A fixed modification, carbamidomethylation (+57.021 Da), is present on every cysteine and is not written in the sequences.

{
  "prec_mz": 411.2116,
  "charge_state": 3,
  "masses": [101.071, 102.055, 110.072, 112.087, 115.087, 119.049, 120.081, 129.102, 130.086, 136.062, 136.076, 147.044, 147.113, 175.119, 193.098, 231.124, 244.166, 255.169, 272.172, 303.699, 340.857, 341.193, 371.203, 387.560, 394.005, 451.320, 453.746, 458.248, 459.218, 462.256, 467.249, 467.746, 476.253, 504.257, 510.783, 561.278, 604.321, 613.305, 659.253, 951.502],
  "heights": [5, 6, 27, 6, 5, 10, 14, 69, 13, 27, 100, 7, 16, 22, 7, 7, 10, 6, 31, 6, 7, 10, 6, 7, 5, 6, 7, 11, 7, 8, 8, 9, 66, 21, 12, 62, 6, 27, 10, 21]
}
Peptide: LPS[Phospho]LKHQSNK [0.99]
Modified residues: phosphorylation on S3
Theoretical neutral mass: 1230.6122 Da
Precursor error: +0.6 ppm
Backbone bonds with an ion: 4 of 9
Protein match: Dual E2 ubiquitin-conjugating enzyme/E3 ubiquitin-protein ligase BIRC6 (BIRC6, Q9NR09)
Residues: 1246-1255
Species: Homo sapiens
Order not shown by the fragments: L1-L4, Q7-N9
Ions assigned: y1 +K = 147.11 | y4 +QSN = 476.25 | y5 +H = 613.31 | y6^2+ +K = 371.20 | y1-18 = 129.10 | y1-17 = 130.09 | y4-18 = 458.25 | y4-17 = 459.22 | y8-98^2+ = 462.26 | y9-98^2+ = 510.78 | immonium Q = 101.07 | immonium H = 110.07

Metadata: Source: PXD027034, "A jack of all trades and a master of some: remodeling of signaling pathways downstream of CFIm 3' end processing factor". In terms of species, the sample is from Homo sapiens. The sample: material: cultured cells (cell line). Data were collected on Q Exactive HF.